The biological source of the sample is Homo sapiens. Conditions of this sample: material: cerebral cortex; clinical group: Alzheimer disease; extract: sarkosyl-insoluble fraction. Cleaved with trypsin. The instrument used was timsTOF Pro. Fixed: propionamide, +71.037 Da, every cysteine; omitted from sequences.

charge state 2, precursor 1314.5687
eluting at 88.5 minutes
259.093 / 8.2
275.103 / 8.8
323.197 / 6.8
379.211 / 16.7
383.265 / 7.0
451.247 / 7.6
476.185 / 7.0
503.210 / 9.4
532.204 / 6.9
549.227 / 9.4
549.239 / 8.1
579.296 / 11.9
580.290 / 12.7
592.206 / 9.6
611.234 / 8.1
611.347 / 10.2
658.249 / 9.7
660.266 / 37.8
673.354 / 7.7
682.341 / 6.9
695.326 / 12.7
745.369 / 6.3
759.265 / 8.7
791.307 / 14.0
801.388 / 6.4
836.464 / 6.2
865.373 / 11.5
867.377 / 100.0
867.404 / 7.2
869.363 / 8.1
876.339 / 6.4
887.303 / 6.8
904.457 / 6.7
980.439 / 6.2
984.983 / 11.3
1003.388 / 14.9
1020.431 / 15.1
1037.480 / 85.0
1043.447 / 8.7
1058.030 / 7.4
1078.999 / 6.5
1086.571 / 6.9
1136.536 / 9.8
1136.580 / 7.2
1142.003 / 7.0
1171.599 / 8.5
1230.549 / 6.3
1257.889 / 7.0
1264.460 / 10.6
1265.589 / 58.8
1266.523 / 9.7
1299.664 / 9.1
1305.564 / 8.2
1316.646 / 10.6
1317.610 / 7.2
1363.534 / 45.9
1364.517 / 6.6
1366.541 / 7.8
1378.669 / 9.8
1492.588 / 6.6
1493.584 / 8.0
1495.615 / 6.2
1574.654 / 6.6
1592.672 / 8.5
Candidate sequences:
#1 (pyro)-ESFEGQMTEDNIEVGICNEAGFR, probability 75%
Neutral mass: 2627.123 Da
Ions assigned:
mz,ion
379.211,y3
532.204,b5
579.296,y5
660.266,b6
791.307,b7
867.377,y7
1003.388,b9-H2O
1037.480,y9
1136.536,y10
1142.003,y20(2+)
1265.589,y11
1305.564,parent-H2O(2+)
1363.534,b12
1378.669,y12
1492.588,b13
1493.584,b13 iso1
1574.654,b14-NH3